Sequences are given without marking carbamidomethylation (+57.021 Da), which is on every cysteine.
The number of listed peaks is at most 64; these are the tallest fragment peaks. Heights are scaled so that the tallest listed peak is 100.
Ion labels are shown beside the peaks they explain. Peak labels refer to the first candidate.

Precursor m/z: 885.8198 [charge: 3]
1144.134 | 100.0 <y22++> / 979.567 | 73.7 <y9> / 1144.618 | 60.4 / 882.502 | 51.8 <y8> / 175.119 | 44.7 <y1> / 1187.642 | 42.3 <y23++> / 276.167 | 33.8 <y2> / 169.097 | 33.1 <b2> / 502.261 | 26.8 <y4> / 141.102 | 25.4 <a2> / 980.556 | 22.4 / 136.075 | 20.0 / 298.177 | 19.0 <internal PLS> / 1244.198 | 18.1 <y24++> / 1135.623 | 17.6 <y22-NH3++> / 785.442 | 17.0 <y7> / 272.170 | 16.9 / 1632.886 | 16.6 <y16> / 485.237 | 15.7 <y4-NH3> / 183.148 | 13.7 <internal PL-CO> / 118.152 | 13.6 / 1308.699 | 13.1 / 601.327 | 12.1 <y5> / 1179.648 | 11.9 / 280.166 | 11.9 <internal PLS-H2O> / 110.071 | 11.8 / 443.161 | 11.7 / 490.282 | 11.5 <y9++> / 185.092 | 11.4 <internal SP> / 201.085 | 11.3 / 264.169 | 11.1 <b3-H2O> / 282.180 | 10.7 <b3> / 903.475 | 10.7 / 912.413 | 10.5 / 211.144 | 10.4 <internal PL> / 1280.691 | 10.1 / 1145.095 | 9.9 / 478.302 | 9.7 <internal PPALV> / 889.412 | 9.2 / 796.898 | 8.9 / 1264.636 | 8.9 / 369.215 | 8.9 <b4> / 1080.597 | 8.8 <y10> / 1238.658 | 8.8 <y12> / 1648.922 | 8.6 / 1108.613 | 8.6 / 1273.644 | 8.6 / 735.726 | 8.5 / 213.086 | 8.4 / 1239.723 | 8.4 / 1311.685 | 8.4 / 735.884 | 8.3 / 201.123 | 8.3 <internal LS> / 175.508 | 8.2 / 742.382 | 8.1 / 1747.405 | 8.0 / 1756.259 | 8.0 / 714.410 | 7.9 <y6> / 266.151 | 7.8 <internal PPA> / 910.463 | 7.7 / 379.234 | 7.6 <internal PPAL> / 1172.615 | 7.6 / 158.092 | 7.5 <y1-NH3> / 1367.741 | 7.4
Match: APLSPSLNSRPSPISATPPALVPETR
Probability correct: 99%
Competing matches: n/a
Modified residues: none; Explained intensity: 65%; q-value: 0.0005; From protein: F-box only protein 42 (Fbxo42, Q6PDJ6); Observed mass: 2654.438 Da; Order taken from the database: A1-P2, P5-R10, P11-I14, S15-A16, P23-E24

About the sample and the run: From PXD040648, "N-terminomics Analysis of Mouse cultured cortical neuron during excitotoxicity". The sample was sourced from Mus musculus. Experimental condition: strain: C57BL/6; material: primary cortical neurons (embryonic, 7 days in vitro); medium: neurobasal medium with B27; extract: N-terminal peptide enrichment (TAILS); fraction: fraction 2. Enzyme used for proteolysis: trypsin. MS/MS on LTQ Orbitrap, fragmentation by HCD.